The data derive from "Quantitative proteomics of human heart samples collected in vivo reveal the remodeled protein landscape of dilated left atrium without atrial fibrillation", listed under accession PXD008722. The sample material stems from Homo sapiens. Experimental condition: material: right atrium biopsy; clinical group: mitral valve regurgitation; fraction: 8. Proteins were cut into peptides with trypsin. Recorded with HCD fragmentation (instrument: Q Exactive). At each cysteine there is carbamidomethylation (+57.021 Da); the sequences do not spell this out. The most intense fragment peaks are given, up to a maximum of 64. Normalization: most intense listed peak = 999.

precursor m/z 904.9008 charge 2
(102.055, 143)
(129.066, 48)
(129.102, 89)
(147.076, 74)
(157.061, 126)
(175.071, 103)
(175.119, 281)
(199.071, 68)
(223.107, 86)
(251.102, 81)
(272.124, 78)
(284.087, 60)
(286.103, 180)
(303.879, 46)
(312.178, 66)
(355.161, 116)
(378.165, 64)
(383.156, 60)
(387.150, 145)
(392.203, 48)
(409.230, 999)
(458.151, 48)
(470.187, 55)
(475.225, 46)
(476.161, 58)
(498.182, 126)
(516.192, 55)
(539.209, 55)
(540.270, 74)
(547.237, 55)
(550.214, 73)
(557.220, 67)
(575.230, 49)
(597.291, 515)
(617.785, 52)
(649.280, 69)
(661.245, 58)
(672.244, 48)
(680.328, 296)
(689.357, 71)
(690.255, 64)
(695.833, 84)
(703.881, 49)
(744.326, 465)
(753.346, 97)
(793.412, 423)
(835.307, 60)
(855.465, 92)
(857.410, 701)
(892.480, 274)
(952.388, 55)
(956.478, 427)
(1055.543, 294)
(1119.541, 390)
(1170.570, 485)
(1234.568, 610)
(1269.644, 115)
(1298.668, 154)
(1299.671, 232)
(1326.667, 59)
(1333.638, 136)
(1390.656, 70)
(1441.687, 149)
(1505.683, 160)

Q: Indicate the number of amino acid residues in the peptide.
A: Residue count: 16.

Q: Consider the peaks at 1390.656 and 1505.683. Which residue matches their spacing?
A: Here the gap is 115.027, a match for asparagine (N) with deamidation with its residue mass of 115.027.

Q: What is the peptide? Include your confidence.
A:
1. SSEN(deam)GVDYVIM(ox)GMPHR (almost certain, 99%)

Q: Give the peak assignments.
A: 175.12 (y1), 312.18 (y2), 409.23 (y3), 540.27 (y4), 597.29 (y5), 744.33 (y6), 857.41 (y7), 956.48 (y8), 1119.54 (y9), 1234.57 (y10), 617.79 (y10++), 1333.64 (y11), 1390.66 (y12), 695.83 (y12++), 1505.68 (y13), 753.35 (y13++), 175.07 (b2), 476.16 (b5), 575.23 (b6), 690.26 (b7), 952.39 (b9), 392.20 (y3-NH3), 680.33 (y6-CH4SO), 793.41 (y7-CH4SO), 892.48 (y8-CH4SO), 1055.54 (y9-CH4SO), 1170.57 (y10-CH4SO), 1269.64 (y11-CH4SO), 1326.67 (y12-CH4SO), 1441.69 (y13-CH4SO), 157.06 (b2-H2O), 286.10 (b3-H2O), 458.15 (b5-H2O), 557.22 (b6-H2O), 672.24 (b7-H2O), 835.31 (b8-H2O), 147.08 (a2), 547.24 (a6), 272.12 (internal N(deam)GV), 378.17 (internal VDY), 387.15 (internal N(deam)GVD), 102.06 (imm. E)